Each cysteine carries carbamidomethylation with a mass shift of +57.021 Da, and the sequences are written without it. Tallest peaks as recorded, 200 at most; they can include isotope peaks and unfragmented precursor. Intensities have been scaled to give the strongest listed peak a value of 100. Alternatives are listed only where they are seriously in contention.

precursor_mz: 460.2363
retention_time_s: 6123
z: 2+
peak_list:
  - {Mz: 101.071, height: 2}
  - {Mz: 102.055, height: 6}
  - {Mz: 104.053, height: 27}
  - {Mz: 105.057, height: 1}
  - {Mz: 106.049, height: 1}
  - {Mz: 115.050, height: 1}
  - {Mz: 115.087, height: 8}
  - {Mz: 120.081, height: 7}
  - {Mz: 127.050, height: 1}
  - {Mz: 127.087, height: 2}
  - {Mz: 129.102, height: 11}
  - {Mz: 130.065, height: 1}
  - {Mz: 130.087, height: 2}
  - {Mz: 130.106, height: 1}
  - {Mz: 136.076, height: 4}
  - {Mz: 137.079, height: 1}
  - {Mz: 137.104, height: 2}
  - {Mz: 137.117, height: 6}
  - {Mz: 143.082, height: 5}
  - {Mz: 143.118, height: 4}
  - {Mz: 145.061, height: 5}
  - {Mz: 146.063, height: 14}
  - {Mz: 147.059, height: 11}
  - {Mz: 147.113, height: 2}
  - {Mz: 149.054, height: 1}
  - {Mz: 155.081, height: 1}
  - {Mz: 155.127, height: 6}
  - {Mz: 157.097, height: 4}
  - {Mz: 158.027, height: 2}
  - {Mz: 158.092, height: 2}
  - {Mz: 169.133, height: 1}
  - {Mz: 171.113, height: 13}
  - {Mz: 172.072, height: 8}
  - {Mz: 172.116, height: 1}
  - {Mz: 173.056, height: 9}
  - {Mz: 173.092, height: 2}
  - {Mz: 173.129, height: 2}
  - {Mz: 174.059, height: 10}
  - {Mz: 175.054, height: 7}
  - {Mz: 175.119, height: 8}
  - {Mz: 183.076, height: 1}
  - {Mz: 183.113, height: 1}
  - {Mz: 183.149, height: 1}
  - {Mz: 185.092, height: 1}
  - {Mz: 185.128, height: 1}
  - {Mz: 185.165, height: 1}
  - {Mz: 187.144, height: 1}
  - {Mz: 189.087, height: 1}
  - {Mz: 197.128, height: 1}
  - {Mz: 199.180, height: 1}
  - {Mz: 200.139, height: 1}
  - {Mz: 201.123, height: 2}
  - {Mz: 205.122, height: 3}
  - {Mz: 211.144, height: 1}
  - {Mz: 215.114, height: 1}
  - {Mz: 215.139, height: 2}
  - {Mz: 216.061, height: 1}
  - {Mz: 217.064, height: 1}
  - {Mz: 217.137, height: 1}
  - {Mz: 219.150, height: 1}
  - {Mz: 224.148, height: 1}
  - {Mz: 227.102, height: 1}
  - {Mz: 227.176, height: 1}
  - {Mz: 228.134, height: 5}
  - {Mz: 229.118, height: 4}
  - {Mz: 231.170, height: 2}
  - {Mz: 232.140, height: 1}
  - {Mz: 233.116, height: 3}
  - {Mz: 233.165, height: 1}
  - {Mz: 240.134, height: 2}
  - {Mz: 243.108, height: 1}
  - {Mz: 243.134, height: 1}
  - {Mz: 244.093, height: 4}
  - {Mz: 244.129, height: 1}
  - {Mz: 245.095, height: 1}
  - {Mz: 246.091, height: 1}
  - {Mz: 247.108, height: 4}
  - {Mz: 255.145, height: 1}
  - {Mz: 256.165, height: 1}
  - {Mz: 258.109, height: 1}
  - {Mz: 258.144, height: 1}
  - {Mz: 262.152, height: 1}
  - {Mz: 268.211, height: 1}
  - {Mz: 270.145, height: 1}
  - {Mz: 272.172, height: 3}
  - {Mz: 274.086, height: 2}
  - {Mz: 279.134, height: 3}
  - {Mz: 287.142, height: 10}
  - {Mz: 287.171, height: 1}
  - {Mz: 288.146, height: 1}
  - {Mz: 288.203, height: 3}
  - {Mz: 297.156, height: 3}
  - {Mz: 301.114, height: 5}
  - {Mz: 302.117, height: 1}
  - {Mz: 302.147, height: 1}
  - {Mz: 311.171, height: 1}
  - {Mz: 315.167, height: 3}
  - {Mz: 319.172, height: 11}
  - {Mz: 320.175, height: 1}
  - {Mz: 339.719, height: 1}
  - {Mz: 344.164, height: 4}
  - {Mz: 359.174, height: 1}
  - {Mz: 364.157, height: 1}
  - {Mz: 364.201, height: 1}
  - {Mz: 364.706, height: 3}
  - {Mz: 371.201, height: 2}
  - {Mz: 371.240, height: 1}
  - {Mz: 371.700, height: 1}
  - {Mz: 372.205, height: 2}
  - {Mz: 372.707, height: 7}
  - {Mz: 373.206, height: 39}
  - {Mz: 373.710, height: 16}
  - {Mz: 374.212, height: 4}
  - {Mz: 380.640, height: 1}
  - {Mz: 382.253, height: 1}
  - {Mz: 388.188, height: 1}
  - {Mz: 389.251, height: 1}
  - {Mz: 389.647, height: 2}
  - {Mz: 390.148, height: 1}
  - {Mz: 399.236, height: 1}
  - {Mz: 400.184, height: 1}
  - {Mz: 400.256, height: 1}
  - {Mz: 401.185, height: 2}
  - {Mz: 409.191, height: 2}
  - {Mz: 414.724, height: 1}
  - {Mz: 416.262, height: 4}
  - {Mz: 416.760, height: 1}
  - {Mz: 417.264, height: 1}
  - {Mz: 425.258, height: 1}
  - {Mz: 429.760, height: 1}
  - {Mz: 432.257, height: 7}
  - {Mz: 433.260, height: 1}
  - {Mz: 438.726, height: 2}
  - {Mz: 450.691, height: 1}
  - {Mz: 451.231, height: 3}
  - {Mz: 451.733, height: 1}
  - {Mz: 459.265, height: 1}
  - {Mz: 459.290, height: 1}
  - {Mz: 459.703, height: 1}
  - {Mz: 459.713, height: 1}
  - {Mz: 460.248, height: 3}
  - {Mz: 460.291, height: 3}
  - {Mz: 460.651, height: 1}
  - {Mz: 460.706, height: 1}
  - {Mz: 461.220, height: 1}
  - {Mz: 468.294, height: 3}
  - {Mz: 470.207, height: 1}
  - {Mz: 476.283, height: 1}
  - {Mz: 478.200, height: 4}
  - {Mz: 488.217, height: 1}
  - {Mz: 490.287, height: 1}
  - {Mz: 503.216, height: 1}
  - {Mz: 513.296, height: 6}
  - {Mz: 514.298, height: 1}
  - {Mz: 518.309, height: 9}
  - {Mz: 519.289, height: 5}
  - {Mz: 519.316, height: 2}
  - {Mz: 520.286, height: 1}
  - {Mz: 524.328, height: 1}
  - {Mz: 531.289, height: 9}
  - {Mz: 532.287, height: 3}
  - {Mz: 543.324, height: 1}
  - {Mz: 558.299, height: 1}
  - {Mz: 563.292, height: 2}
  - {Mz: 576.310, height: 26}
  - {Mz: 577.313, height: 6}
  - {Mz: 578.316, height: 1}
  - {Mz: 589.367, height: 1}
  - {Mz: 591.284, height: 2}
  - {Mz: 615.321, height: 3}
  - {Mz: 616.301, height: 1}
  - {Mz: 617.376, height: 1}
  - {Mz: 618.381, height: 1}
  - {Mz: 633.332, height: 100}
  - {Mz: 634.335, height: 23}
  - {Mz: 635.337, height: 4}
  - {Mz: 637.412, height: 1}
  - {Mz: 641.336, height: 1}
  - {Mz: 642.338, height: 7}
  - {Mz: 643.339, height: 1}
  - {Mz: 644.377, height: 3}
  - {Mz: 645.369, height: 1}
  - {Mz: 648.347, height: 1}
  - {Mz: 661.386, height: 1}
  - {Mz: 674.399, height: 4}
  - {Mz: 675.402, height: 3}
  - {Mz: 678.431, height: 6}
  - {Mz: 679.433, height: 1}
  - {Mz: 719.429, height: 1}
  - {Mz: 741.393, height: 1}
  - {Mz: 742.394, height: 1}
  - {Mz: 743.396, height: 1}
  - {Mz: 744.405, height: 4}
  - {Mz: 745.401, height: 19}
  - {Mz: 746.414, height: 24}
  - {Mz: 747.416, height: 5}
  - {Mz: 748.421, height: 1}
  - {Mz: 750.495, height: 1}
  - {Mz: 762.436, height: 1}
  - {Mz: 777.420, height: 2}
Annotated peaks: {"633.33": "y7", "104.05": "M immonium", "576.31": "y6", "746.41": "y8", "634.34": "y7 isotope", "146.06": "a1", "171.11": "int LG", "319.17": "y3", "174.06": "b1", "287.14": "b2", "175.12": "y1", "432.26": "y4", "577.31": "y6 isotope", "747.42": "y8 isotope", "228.13": "int LGG", "519.29": "y5", "145.06": "int GS", "143.12": "int LG-CO", "344.16": "b3", "635.34": "y7 2nd isotope", "615.32": "y7-H2O", "451.23": "parent-H2O++", "364.71": "y8-H2O++", "315.17": "int LGGS", "173.13": "int SL-CO", "201.12": "int SL", "240.13": "int GSL-H2O", "401.19": "b4", "158.09": "y1-NH3", "433.26": "y4 isotope", "616.30": "y7-NH3", "451.73": "parent-H2O++ isotope", "262.15": "y2", "288.15": "b2 isotope", "115.05": "int GG", "470.21": "b5-H2O", "320.18": "y3 isotope", "258.14": "int GSL", "302.15": "y3-NH3", "105.06": "M immonium isotope", "558.30": "y6-H2O", "748.42": "y8 2nd isotope", "172.12": "int LG isotope", "488.22": "b5", "578.32": "y6 2nd isotope", "183.11": "int SL-H2O", "127.05": "int GS-H2O"}
Possible sequences:
#1 [+42.0106]-MLGGSLGSR | 0.99
Intensity explained: 47%
Protein's organism: Homo sapiens
Precursor neutral mass: 918.458 Da
Order not shown by the fragments: none

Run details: The sample derives from Homo sapiens. The peptides result from digestion with trypsin. The method of fragmentation was HCD.